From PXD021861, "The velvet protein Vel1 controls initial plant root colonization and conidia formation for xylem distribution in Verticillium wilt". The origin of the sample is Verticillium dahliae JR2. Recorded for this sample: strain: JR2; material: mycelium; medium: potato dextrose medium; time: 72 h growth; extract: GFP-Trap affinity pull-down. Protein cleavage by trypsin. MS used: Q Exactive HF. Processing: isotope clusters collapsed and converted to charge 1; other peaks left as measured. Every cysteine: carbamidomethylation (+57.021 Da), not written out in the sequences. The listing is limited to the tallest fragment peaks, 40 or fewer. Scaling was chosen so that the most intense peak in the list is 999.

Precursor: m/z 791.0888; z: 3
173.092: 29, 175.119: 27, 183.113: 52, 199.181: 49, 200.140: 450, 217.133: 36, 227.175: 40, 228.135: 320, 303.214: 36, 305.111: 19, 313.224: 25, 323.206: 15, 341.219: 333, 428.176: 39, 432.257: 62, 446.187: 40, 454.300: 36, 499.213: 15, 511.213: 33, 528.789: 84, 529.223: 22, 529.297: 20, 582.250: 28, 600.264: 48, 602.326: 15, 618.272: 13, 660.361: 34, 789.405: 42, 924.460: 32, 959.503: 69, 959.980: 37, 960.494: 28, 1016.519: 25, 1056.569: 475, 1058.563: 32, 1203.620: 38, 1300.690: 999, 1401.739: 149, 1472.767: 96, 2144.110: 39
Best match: NILIATGSEATPFPGLEIDEKR, 0.99
Chemical formula: C105H171N27O35 | Matched intensity: 86% | Cleavages seen: 14 of 21 | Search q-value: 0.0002 | Protein's organism: Verticillium dahliae | Measured neutral mass: 2370.245 Da
Peaks accounted for: 173.092 is int(AT), 175.119 is y1, 199.181 is int(IL-CO), 200.140 is a2, 227.175 is int(IL), 228.135 is b2, 303.214 is y2, 313.224 is a3, 323.206 is b3-H2O, 341.219 is b3, 432.257 is y3, 454.300 is b4, 528.789 is y9++, 602.326 is y10++, 660.361 is y5, 789.405 is y6, 959.503 is y8, 1056.569 is y9, 1300.690 is y11, 1401.739 is y12, 1472.767 is y13, 2144.110 is y20